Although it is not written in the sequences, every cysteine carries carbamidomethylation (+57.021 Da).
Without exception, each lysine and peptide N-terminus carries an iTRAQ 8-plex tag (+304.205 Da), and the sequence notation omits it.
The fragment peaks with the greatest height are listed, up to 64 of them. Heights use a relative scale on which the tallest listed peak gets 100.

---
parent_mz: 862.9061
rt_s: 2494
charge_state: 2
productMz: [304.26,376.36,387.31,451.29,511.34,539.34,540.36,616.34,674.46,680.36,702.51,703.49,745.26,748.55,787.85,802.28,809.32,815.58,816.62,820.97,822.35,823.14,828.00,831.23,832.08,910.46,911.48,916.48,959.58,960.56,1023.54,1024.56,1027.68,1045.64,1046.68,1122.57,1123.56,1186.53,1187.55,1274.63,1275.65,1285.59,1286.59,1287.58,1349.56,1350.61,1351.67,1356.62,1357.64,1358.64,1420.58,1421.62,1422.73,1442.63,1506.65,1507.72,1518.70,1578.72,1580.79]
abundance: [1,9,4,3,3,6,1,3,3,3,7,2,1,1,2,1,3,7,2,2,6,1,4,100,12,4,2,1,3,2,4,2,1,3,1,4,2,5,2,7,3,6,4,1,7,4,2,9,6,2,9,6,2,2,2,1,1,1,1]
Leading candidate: AYYLTENDM(+15.99)ER (0.99)
Molecular formula: C67[13C]7H113N18[15N]O26S; Calculated monoisotopic mass: 1723.8030 Da; Mass error: -3.1 ppm; Matched intensity: 31%; Bond coverage: 8 of 10; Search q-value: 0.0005; Measured neutral mass: 1723.798 Da; Order taken from the database: N7-D8, E10-R11
What each peak is: b1 = 376.36 | y10 = 1349.56 | b3 = 702.51 | b8 = 1274.63 | b4 = 815.58 | b2 = 539.34 | y9 = 1186.53 | y7 = 910.46 | y10 M+1 = 1350.61 | y8 = 1023.54 | y3 = 451.29 | y5 = 680.36 | b6 = 1045.64 | b8 M+1 = 1275.65 | a2 = 511.34 | y6 = 809.32 | a3 = 674.46 | y9 M+1 = 1187.55 | b3 M+1 = 703.49 | b4 M+1 = 816.62 | y8 M+1 = 1024.56 | y7 M+1 = 911.48 | b2 M+1 = 540.36 | y2 = 304.26 | b6 M+1 = 1046.68

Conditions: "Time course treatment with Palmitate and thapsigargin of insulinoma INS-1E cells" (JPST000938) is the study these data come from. Sampled organism(s): Rattus rattus. Conditions of this sample: material: INS-1E insulinoma cells; strain: INS-1E. Enzyme used for proteolysis: trypsin. Fragmentation by CID; spectra measured on LTQ Orbitrap Velos. Fragment tolerance: 0.5 m/z.